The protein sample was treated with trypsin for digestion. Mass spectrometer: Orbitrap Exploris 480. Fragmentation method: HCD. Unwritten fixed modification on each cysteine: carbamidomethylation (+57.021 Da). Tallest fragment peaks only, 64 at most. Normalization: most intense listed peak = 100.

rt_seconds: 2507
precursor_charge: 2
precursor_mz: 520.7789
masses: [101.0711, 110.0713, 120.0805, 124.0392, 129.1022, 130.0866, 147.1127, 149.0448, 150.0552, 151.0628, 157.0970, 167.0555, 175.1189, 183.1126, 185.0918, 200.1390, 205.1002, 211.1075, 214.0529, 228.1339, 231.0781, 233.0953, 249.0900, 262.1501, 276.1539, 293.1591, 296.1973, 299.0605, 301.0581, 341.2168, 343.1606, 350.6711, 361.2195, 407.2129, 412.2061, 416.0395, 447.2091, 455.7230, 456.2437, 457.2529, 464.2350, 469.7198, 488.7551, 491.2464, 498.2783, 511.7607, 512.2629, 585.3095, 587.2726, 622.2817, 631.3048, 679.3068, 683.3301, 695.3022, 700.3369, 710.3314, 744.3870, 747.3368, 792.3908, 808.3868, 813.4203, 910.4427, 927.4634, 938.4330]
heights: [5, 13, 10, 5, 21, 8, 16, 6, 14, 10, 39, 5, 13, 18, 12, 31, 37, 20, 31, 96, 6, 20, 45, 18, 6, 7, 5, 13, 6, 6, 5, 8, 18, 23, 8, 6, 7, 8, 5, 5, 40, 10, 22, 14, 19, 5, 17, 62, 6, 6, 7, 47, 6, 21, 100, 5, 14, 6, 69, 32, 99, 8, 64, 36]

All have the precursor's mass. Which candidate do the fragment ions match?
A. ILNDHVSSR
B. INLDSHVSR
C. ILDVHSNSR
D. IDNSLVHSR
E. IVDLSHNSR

Selected: B, INLDSHVSR. Matched b and y ion counts: 10 for A, 15 for B, 4 for C, 6 for D and 4 for E.

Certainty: high
Marked peaks: y1 175.1189, y2 262.1501, y3 361.2195, y4 498.2783, y5 585.3095, y5²⁺ 293.1591, y6 700.3369, y6²⁺ 350.6711, y7 813.4203, y7²⁺ 407.2129, y8 927.4634, y8²⁺ 464.2350, b2 228.1339, b3 341.2168, b4 456.2437, y8-NH3 910.4427, y8-NH3²⁺ 455.7230, b2-NH3 211.1075, a2 200.1390, prec-NH3²⁺ 512.2629, internal NLD 343.1606, Imm-H 110.0713
Likely interfering peptide: TM[Oxidation]LGMSQEK/2 at m/z 520.74, with y1 147.1127, b2 249.0900, y2 276.1539, y4 491.2464, y5 622.2817, y6 679.3068, y7 792.3908